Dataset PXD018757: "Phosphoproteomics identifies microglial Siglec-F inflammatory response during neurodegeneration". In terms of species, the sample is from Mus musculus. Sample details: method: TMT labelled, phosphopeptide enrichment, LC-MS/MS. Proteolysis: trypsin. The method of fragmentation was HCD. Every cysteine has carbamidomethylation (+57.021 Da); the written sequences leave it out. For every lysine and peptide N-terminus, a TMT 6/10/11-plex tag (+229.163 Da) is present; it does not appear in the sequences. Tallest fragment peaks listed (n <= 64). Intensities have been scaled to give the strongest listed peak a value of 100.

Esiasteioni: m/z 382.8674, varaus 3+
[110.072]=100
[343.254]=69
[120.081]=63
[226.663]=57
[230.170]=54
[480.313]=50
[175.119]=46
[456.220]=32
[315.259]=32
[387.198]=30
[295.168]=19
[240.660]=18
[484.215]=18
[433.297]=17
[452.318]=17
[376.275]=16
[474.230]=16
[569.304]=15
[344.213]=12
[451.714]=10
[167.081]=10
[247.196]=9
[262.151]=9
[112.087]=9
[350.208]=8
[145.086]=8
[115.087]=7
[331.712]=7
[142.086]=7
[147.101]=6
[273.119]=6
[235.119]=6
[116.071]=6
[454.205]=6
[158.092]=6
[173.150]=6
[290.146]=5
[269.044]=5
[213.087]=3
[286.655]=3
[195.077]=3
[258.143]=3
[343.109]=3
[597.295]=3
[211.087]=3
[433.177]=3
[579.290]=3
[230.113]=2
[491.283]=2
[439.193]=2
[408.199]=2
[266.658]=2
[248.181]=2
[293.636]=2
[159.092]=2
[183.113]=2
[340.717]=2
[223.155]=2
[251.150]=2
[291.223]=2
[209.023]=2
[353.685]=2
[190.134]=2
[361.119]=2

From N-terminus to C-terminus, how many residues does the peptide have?
Peptide length = 7 residues.

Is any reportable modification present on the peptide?
Yes, this peptide has phosphorylation on S4.

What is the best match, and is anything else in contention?
LHIS(ph)PDR - confident

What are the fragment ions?
H immonium: 110.07
R-NH3 immonium: 112.09
y1-NH3: 158.09
y1: 175.12
int PD: 213.09
int HI-CO: 223.16
tag ion: 230.17
b2++: 240.66
int HI: 251.15
y2-NH3: 273.12
y2: 290.15
a1: 315.26
b4-H3PO4++: 331.71
b1: 343.25
parent-H3PO4+++: 350.21
y6-H3PO4++: 353.69
y3: 387.20
a2: 452.32
y4-H3PO4: 456.22
b2: 480.31
y5-H3PO4: 569.30

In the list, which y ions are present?
y1, y2 and y3.

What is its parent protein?
Macrophage migration inhibitory factor (Mif, P34884), residues 88 to 94.

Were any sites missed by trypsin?
No, none.

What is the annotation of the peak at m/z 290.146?
The identity of the m/z 290.146 peak is y2: the last 2 residues (DR), charge 1+.